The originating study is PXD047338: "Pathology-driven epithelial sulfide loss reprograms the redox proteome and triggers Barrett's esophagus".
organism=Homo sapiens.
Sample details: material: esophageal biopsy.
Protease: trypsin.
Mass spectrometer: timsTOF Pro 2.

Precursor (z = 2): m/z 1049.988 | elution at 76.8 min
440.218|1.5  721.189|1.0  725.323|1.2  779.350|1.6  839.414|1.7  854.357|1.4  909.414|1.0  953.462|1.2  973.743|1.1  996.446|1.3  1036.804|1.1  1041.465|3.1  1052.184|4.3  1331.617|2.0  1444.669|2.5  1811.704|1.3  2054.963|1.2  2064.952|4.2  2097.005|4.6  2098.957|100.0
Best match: GP(+15.99)P(+15.99)GVSGALATYAAENSDSFR (confidence 0.35) / something unlisted (confidence 0.65)
Annotation: b(5) (440.218) | y(6) (725.323) | b(10) (839.414) | y(7) (854.357) | y(9) (996.446) | prec-NH3++ (1041.465) | y(13) (1444.669) | prec (2098.957)